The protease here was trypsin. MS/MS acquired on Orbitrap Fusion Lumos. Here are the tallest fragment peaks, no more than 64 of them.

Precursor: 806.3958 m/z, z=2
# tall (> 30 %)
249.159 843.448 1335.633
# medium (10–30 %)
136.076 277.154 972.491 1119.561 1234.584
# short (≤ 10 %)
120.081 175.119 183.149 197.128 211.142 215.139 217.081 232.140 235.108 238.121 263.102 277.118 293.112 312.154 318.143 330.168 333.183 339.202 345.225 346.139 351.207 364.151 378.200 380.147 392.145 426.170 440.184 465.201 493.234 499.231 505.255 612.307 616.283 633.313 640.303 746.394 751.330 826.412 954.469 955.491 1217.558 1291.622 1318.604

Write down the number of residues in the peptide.
Residue count: 13.

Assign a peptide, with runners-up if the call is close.
YLTDFEPIQC(+57.02)LGR - secure, 99%

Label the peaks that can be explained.
843.448 y7 | 249.159 a2 | 1335.633 y11 | 136.076 imm Y | 972.491 y8 | 1119.561 y9 | 1234.584 y10 | 277.154 b2 | 364.151 int TDF | 505.255 y4 | 633.313 y5 | 120.081 imm F | 277.118 int FE | 217.081 int TD | 378.200 b3 | 232.140 y2 | 330.168 int LTD | 339.202 int PIQ | 746.394 y6 | 345.225 y3 | 235.108 int DF-CO | 346.139 int TDF-H2O | 175.119 y1 | 215.139 int LT | 392.145 int DFE | 183.149 int PI-CO | 499.231 int PIQC(+57.02) | 312.154 int LTD-H2O | 1318.604 y11-NH3 | 616.283 y5-NH3 | 263.102 int DF | 211.142 int PI | 640.303 b5 | 1217.558 y10-NH3 | 197.128 int LT-H2O | 751.330 b6-H2O

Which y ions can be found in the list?
y1, y2, y3, y4, y5, y6, y7, y8, y9, y10 and y11.

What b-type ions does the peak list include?
b2, b3 and b5.

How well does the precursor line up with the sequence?
Against the calculated m/z of 806.3954, the error is +0.5 ppm.

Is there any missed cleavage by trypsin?
None present.